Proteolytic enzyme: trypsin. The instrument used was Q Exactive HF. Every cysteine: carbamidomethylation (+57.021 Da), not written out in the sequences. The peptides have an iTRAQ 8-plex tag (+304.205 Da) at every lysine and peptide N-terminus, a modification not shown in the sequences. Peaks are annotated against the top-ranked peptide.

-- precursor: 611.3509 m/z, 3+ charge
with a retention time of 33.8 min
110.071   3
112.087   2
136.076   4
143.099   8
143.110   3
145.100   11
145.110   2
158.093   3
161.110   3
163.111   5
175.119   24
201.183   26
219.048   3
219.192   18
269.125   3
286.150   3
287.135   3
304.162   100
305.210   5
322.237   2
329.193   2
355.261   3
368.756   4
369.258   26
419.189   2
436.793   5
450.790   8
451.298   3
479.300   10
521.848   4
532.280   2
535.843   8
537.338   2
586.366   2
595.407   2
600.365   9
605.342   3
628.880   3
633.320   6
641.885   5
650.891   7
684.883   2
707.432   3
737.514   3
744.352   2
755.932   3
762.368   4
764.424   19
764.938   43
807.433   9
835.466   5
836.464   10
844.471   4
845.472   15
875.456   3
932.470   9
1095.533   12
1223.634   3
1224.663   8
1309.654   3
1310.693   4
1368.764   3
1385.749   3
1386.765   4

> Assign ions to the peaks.
m/z 175.119: y1 +R
m/z 304.162: y2 +E
m/z 419.189: y3 +D
m/z 633.320: y5 +TL
m/z 762.368: y6 +E
m/z 875.456: y7 +L
m/z 932.470: y8 +G
m/z 1095.533: y9 +Y
m/z 737.514: b1 +K
m/z 369.258: b1^2+
m/z 450.790: b2^2+ +Y
m/z 479.300: b3^2+ +G
m/z 535.843: b4^2+ +L
m/z 600.365: b5^2+ +E
m/z 650.891: b6^2+ +T
m/z 707.432: b7^2+ +L
m/z 764.938: b8^2+ +D
m/z 158.093: y1-17
m/z 286.150: y2-18
m/z 287.135: y2-17
m/z 744.352: y6-18
m/z 641.885: b6-18^2+
m/z 755.932: b8-18^2+
m/z 605.342: precursor-18^3+
m/z 112.087: imm(R-17)
m/z 136.076: imm(Y)

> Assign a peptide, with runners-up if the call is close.
KYGLETLDER (0.99)

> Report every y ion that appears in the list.
y1, y2, y3, y5, y6, y7, y8 and y9.